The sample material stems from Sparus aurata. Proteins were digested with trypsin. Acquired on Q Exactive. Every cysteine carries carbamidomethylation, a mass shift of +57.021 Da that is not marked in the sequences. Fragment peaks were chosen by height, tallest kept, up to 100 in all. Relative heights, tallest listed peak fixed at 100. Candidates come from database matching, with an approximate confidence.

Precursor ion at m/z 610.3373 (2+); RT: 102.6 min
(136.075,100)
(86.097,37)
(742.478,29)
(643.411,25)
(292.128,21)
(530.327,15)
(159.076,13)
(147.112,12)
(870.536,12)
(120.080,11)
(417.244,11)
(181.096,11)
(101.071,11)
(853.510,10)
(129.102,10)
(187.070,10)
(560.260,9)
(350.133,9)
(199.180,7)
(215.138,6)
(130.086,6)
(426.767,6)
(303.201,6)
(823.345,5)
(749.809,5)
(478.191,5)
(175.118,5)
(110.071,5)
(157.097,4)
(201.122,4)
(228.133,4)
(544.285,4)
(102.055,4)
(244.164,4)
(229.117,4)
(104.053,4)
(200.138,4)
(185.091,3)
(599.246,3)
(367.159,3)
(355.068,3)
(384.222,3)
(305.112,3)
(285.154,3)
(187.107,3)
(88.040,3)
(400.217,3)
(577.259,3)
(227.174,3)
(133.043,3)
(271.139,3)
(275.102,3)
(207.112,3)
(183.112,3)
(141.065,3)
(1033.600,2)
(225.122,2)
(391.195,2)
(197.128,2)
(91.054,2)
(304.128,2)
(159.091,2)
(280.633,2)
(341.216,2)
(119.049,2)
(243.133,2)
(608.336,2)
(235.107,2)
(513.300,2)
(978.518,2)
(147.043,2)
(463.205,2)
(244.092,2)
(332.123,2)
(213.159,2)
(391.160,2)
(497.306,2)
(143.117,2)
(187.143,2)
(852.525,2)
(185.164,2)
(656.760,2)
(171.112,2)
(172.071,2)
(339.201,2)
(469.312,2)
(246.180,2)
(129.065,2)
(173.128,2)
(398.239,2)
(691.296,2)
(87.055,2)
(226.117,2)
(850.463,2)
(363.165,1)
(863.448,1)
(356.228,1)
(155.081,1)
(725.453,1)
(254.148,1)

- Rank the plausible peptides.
  DAYQVILNGVK, secure, 99%

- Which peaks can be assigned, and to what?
  86.097 -> imm(L/I), 87.055 -> imm(N), 88.040 -> a1, 101.071 -> imm(Q), 129.102 -> y1-H2O, 130.086 -> y1-NH3, 136.075 -> imm(Y), 147.112 -> y1, 157.097 -> int. GV, 159.076 -> a2, 172.071 -> int. NG, 185.164 -> int. VI-CO, 187.070 -> b2, 199.180 -> int. IL-CO, 200.138 -> int. QV-CO, 207.112 -> int. AY-CO, 213.159 -> int. VI, 227.174 -> int. IL, 228.133 -> int. QV, 235.107 -> int. AY, 246.180 -> y2, 271.139 -> int. NGV, 285.154 -> int. LNG, 292.128 -> int. YQ, 303.201 -> y3, 332.123 -> b3-H2O, 341.216 -> int. QVI, 350.133 -> b3, 363.165 -> int. AYQ, 384.222 -> int. LNGV, 391.195 -> int. YQV, 398.239 -> int. ILNG, 400.217 -> y4-NH3, 417.244 -> y4, 478.191 -> b4, 513.300 -> y5-NH3, 530.327 -> y5, 577.259 -> b5, 643.411 -> y6, 725.453 -> y7-NH3, 742.478 -> y7, 853.510 -> y8-NH3, 870.536 -> y8, 1033.600 -> y9

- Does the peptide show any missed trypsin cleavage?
  None present.

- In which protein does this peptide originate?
  Apoptosis inhibitor 5 (API5, A0A671XXL9), residues 28 to 38.